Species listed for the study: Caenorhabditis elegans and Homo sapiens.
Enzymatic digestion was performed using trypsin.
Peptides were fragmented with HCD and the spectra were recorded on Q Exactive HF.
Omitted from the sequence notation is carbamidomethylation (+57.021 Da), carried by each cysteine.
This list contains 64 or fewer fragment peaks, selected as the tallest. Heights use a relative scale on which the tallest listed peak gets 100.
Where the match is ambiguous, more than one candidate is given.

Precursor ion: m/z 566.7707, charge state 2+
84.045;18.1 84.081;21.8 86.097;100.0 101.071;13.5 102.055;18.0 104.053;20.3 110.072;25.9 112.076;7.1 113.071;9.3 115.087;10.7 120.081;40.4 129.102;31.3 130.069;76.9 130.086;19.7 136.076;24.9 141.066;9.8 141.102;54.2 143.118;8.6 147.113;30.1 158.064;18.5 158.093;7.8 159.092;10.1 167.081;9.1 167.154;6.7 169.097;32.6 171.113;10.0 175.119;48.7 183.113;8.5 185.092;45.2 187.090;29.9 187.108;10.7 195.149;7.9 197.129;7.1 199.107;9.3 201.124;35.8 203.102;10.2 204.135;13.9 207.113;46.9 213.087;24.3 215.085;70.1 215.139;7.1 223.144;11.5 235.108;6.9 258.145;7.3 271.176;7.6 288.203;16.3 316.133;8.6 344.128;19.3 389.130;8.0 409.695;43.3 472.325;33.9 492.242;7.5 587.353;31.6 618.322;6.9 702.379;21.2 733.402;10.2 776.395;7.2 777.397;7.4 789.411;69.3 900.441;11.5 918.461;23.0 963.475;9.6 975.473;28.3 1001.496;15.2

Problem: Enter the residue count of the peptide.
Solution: A total of 10 residues.

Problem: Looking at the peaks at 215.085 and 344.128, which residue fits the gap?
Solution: The gap equals 129.043 and corresponds to glutamate (E), which has a residue mass of 129.043.

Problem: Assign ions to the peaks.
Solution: 175.12 = y1; 288.20 = y2; 472.33 = y4; 587.35 = y5; 702.38 = y6; 789.41 = y7; 918.46 = y8; 975.47 = y9; 158.06 = b1; 215.09 = b2; 344.13 = b3; 158.09 = y1-NH3; 271.18 = y2-NH3; 900.44 = y8-H2O; 130.07 = a1; 187.09 = a2; 316.13 = a3; 389.13 = GESD internal; 84.05 = Imm-E-H2O; 86.10 = Imm-L/I; 102.06 = Imm-E; 104.05 = Imm-M

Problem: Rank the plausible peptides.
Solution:
  (+26)-MGESDDAILR	very likely

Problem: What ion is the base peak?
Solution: That's Imm-L/I at m/z 86.097, in other words the immonium ion of leucine or isoleucine.